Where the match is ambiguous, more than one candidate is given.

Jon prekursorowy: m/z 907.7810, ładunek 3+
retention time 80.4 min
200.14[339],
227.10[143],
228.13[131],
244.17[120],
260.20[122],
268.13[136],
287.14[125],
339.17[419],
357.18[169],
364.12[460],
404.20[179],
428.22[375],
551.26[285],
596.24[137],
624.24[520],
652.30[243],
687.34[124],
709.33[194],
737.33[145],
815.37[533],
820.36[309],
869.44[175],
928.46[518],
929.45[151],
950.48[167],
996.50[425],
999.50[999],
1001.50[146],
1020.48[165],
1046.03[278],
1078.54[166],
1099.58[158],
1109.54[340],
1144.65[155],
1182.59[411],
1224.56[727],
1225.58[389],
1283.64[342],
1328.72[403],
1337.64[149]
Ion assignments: 244.17 y2; 404.20 y3; 551.26 y4; 815.37 y6; 928.46 y7; 999.50 y8; 1283.64 y11; 364.12 b3; 624.24 b5; 737.33 b6; 1109.54 b10; 1224.56 b11; 1337.64 b12; 820.36 b7-18; 1020.48 b9-18; 709.33 a6; 200.14 internal-QV-28; 228.13 internal-QV; 287.14 internal-TGQ
Peptide: [-17.0265]-QHDPYITSIADLTGQVALYTFC[+57.0215]PK
P(correct): 0.99
Elemental formula: C124H185N29O38S | Explained intensity: 57% | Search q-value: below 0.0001 | Protein: mRNA-decapping enzyme 1A (DCP1A, Q9NPI6) | Taxon: Homo sapiens | Order not shown by the fragments: Q1-D3, P4-Y5, T7-A10, G14-V16, Y19-T20, P23-K24

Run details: Source organism: Homo sapiens. The protein sample was treated with trypsin for digestion. Acquired on Q Exactive HF with HCD.